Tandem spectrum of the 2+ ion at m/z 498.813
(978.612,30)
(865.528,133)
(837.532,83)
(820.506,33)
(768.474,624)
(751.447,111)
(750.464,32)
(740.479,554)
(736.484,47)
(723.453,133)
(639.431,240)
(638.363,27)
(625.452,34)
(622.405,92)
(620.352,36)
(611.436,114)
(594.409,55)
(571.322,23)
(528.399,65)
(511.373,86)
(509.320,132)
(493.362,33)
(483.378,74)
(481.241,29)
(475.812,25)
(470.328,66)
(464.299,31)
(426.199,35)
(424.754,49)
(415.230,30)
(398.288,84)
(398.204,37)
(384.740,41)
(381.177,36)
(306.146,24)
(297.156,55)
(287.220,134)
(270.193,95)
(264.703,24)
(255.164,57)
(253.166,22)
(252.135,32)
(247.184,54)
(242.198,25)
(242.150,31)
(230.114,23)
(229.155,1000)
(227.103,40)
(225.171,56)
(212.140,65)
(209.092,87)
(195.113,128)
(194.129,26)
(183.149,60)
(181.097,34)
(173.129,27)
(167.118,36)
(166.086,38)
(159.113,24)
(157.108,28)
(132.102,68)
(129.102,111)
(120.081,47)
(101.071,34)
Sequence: RIKLQEPL - 99%
Mods: none
Calculated monoisotopic mass: 995.6128 Da
Backbone bonds with an ion: 6 of 7
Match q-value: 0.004
Species: Caenorhabditis elegans
Residues the ladder does not order: R1-I2
Peak identities:
ion	m/z
Q immonium	101.071
y(1)	132.102
int. EP-H2O	209.092
int. EP	227.103
y(2)	229.155
int. LQ	242.150
a(2)	242.198
b(4)-H2O^2	247.184
b(2)-NH3	253.166
b(2)	270.193
b(6)^2	384.740
b(3)	398.288
b(7)-NH3^2	424.754
a(4)	483.378
b(4)-H2O	493.362
b(4)	511.373
a(5)	611.436
b(5)-NH3	622.405
b(5)	639.431
a(6)	740.479
b(6)-H2O	750.464
b(6)-NH3	751.447
b(6)	768.474
a(7)	837.532
b(7)	865.528

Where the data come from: The analysed material came from Caenorhabditis elegans. Experimental condition: strain: syp-4::ha(ie29); gfp::cosa-1(meIs8); genotype: HA-tagged SYP-4, GFP-tagged COSA-1; material: meiotic nuclei from germline; time: young adult (48 hours after L1); medium: peptone-enriched nematode growth medium with E. coli OP50; treatment: bait: anti-HA antibody (SYP-4::HA); extract: anti-HA immunoprecipitation, in-gel digestion. The proteins underwent chymotrypsin digestion.